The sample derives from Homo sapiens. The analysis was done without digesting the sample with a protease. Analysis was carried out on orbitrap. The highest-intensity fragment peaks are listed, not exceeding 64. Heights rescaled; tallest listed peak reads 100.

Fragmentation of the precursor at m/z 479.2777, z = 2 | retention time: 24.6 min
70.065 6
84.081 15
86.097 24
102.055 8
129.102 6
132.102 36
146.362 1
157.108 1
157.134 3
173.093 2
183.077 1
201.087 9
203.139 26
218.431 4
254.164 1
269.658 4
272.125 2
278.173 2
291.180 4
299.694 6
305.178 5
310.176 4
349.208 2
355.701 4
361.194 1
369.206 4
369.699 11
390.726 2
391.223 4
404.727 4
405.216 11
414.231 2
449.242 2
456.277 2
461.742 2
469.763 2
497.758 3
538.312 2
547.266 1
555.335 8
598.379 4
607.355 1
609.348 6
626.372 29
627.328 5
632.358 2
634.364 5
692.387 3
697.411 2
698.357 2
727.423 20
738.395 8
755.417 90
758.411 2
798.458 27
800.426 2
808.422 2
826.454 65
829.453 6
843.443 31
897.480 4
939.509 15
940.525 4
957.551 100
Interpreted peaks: 132.102: y1, 203.139: y2, 758.411: y7, 829.453: y8, 555.335: b5, 278.173: b5²⁺, 626.372: b6, 755.417: b7, 826.454: b8, 538.312: b5-NH3, 269.658: b5-NH3²⁺, 609.348: b6-NH3, 305.178: b6-NH3²⁺, 738.395: b7-NH3, 369.206: b7-H2O²⁺, 369.699: b7-NH3²⁺, 404.727: b8-H2O²⁺, 405.216: b8-NH3²⁺, 598.379: a6, 727.423: a7, 798.458: a8, 957.551: precursor, 173.093: AE-CO internal, 183.077: AE-H2O internal, 201.087: AE internal, 272.125: AEA internal, 84.081: immonium K-NH3, 86.097: immonium L/I, 102.055: immonium E
Peptide call: KARAQAEAL [almost certain, 99%]
Modified residues: none | Calculated mass: 956.5403 Da | Precursor mass error: +0.5 ppm | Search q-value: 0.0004 | Precursor neutral mass: 956.541 Da | Order not shown by the fragments: R3-Q5